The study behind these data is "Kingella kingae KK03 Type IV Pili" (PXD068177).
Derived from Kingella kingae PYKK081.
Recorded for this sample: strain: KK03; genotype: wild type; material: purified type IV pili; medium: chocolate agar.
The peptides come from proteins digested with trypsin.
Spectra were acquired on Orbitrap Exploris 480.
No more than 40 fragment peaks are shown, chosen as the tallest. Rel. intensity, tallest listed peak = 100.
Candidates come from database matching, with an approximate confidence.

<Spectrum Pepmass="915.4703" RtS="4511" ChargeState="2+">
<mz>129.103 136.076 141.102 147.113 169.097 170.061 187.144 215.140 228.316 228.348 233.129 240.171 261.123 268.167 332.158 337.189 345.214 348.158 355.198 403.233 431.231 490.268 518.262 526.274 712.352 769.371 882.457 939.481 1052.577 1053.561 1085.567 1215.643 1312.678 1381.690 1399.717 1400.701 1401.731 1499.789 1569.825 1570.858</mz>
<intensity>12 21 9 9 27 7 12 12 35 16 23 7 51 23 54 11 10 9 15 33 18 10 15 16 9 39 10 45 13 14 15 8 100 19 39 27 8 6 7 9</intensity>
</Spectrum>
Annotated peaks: 147.113 -> y1+ | 526.274 -> y5+ | 712.352 -> y6+ | 769.371 -> y7+ | 882.457 -> y8+ | 939.481 -> y9+ | 1052.577 -> y10+ | 1215.643 -> y11+ | 1312.678 -> y12+ | 1399.717 -> y13+ | 1569.825 -> y15+ | 261.123 -> b2+ | 332.158 -> b3+ | 431.231 -> b4+ | 518.262 -> b5+ | 129.103 -> y1-H2O+ | 1381.690 -> y13-H2O+ | 233.129 -> a2+ | 403.233 -> a4+ | 490.268 -> a5+ | 141.102 -> PA-CO internal | 169.097 -> PA internal | 268.167 -> PAV internal | 348.158 -> SPY internal | 355.198 -> PAVS internal | 136.076 -> imm. Y
Proposed peptide: YPAVSPYIGIGWGHNAK 0.99
Elemental formula: C87H124N22O22 | Intensity explained: 77% | Bond coverage: 12 of 16 | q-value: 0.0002 | Species: Kingella kingae | Precursor neutral mass: 1828.926 Da | Stretches of unproven order: Y1-P2, G13-A16